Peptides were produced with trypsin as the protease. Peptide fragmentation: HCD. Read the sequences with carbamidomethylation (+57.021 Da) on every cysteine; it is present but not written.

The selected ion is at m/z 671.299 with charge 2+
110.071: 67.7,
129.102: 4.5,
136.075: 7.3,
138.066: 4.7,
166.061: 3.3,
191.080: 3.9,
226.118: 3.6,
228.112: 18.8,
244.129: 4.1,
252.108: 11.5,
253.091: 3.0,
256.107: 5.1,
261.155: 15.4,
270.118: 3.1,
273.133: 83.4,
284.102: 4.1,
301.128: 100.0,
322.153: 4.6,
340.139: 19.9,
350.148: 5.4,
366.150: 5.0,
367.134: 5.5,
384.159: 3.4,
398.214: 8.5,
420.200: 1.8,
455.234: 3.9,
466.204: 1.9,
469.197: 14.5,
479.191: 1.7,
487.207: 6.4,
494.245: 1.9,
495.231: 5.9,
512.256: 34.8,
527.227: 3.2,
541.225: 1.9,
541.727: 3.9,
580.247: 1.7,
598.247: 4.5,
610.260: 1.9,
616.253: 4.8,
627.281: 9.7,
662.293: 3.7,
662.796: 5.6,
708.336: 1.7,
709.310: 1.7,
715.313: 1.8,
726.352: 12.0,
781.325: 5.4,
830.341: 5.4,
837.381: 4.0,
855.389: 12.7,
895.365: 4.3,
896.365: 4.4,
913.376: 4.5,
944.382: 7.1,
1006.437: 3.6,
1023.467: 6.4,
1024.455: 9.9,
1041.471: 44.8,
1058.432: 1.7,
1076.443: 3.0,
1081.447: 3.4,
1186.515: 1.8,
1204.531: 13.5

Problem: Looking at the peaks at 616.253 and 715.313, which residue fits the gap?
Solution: Gap 99.060: valine (V), residue mass 99.068.

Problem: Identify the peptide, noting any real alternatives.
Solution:
- HYWEVDGGHNK (99%)

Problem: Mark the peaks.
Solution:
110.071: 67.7 [imm(H)],
129.102: 4.5 [y1-18],
136.075: 7.3 [imm(Y)],
138.066: 4.7 [n/a],
166.061: 3.3 [n/a],
191.080: 3.9 [n/a],
226.118: 3.6 [n/a],
228.112: 18.8 [n/a],
244.129: 4.1 [y2-17],
252.108: 11.5 [internal HN],
253.091: 3.0 [n/a],
256.107: 5.1 [n/a],
261.155: 15.4 [y2],
270.118: 3.1 [n/a],
273.133: 83.4 [a2],
284.102: 4.1 [n/a],
301.128: 100.0 [b2],
322.153: 4.6 [internal YW-28],
340.139: 19.9 [n/a],
350.148: 5.4 [internal YW],
366.150: 5.0 [internal GGHN],
367.134: 5.5 [internal DGGH],
384.159: 3.4 [n/a],
398.214: 8.5 [y3],
420.200: 1.8 [n/a],
455.234: 3.9 [y4],
466.204: 1.9 [n/a],
469.197: 14.5 [b3-18],
479.191: 1.7 [internal YWE],
487.207: 6.4 [b3],
494.245: 1.9 [n/a],
495.231: 5.9 [y5-17],
512.256: 34.8 [y5],
527.227: 3.2 [n/a],
541.225: 1.9 [b9^2],
541.727: 3.9 [n/a],
580.247: 1.7 [n/a],
598.247: 4.5 [b10^2],
610.260: 1.9 [y6-17],
616.253: 4.8 [b4],
627.281: 9.7 [y6],
662.293: 3.7 [precursor-18^2],
662.796: 5.6 [precursor-18^2 isotope],
708.336: 1.7 [y7-18],
709.310: 1.7 [n/a],
715.313: 1.8 [b5],
726.352: 12.0 [y7],
781.325: 5.4 [n/a],
830.341: 5.4 [b6],
837.381: 4.0 [y8-18],
855.389: 12.7 [y8],
895.365: 4.3 [n/a],
896.365: 4.4 [n/a],
913.376: 4.5 [n/a],
944.382: 7.1 [b8],
1006.437: 3.6 [n/a],
1023.467: 6.4 [y9-18],
1024.455: 9.9 [y9-17],
1041.471: 44.8 [y9],
1058.432: 1.7 [n/a],
1076.443: 3.0 [n/a],
1081.447: 3.4 [b9],
1186.515: 1.8 [y10-18],
1204.531: 13.5 [y10]

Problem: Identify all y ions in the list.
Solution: y2, y3, y4, y5, y6, y7, y8, y9 and y10.